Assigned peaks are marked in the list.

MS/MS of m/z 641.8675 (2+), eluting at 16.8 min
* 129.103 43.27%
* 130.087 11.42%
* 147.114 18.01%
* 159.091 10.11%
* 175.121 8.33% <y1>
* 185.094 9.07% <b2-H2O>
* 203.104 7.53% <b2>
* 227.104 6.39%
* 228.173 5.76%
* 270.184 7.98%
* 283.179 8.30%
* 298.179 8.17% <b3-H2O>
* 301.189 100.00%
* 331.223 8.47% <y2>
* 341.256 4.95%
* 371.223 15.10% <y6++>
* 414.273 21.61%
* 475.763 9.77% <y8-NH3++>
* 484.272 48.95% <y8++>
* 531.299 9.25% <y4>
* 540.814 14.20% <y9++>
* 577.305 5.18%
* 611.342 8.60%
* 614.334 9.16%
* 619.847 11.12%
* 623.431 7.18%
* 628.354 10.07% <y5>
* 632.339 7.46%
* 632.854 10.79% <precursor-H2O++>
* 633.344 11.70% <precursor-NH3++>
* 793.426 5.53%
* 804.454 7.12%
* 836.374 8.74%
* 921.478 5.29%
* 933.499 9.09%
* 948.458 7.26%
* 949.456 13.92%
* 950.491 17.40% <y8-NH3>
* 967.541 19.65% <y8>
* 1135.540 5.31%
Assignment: TTLPELPAERR
Reliability: 99%
Monoisotopic mass: 1281.7041 Da; Precursor mass error: +12.7 ppm; Matched intensity: 37%; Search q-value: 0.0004; Protein: Aspartyl/glutamyl-tRNA(Asn/Gln) amidotransferase subunit B (gatB, A0A8S0WQ50); Residues: 300-310; Species: Acididesulfobacillus acetoxydans; Precursor neutral mass: 1281.720 Da

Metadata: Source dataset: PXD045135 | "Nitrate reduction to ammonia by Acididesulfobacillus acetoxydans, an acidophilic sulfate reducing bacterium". The sample originates from Acididesulfobacillus acetoxydans. Experimental condition: strain: DSM 29876; material: cells; medium: anoxic basal medium with glycerol and yeast extract; time: mid-exponential phase; treatment: nitrate as electron acceptor (20 mM nitrate). Protease for the digest: trypsin. Acquisition details: instrument Orbitrap Exploris 480, fragmentation HCD.